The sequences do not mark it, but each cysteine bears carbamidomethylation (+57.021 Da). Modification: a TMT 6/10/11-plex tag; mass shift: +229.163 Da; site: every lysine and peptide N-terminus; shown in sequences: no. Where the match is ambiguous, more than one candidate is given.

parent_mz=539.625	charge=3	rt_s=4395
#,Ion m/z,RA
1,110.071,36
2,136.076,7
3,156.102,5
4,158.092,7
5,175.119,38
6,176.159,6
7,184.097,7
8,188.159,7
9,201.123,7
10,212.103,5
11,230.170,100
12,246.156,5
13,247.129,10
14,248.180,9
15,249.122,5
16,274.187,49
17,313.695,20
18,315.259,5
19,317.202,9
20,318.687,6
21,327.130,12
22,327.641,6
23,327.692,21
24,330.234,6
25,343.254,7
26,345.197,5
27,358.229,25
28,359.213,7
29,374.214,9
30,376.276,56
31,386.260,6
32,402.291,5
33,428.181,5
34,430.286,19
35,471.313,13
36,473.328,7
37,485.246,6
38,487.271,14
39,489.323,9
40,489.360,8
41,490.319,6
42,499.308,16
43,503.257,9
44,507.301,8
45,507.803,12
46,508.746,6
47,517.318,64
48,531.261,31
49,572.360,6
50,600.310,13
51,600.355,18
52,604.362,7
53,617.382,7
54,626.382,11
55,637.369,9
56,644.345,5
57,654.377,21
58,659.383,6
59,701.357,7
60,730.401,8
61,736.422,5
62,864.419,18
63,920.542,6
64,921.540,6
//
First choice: SLSHVYTPNDVR (confidence 0.99)
Intensity explained: 56%
Bonds covered: 10 of 11
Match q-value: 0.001
Taxon: Sus scrofa
Measured neutral mass: 1615.853 Da
Residues whose order the peaks leave open: N9-D10
Fragment matches: cleaved tag (230.170), b3 (517.318), y2 (274.187), y1 (175.119), immonium H (110.071), b4 (654.377), b4²⁺ (327.692), b2 (430.286), y7 (864.419), b3-H2O (499.308), y5 (600.310), internal PND (327.130), a4 (626.382), y4 (503.257), a3 (489.323), b1 (317.202), internal LS (201.123), immonium Y (136.076), y6 (701.357), y1-NH3 (158.092), b4-H2O²⁺ (318.687), y4-H2O (485.246), internal PN (212.103), internal TPND (428.181), a2 (402.291)

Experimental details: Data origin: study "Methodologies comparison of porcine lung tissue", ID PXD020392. Origin (species): Sus scrofa domesticus. Sample details: material: lung tissue; tmt mix: control and hydrogen sulfide inhalation lung samples; fraction: fraction 4. The digest was prepared with trypsin. Spectra were recorded on Orbitrap Fusion Lumos using HCD fragmentation.